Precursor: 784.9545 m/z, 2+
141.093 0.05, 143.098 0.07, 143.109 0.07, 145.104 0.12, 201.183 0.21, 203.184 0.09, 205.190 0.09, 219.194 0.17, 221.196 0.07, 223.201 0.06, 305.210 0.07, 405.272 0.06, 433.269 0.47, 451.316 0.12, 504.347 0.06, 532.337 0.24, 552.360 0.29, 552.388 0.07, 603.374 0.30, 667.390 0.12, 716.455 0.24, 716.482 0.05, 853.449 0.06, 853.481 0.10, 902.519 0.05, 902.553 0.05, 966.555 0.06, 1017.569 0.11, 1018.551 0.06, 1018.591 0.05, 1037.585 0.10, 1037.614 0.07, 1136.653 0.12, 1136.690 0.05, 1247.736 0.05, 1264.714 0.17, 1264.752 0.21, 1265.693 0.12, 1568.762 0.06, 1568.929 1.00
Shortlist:
1. [+304.2054]-QVALWDTK[+304.2054] (0.90)
Formula: C58[13C]14H117N17[15N]2O19
Calculated monoisotopic mass: 1567.9184 Da
Mass error: -15.2 ppm
Protein: Coronin (CORO1A, A0ABI7ZW73)
Position in protein: 246-253
Fragment matches: 305.210 tag ion, 405.272 a1, 433.269 b1, 451.316 y1, 504.347 a2, 532.337 b2, 552.360 y2, 603.374 b3, 667.390 y3, 716.455 b4, 853.481 y4, 902.553 b5, 966.555 y5, 1017.569 b6, 1037.585 y6, 1136.653 y7, 1568.929 p

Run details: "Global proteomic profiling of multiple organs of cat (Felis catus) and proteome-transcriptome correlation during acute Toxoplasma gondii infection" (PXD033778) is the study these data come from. Biological source: Felis catus. Recorded for this sample: time: 7 days post-infection. The peptides come from proteins digested with trypsin. Instrument of acquisition: TripleTOF 5600.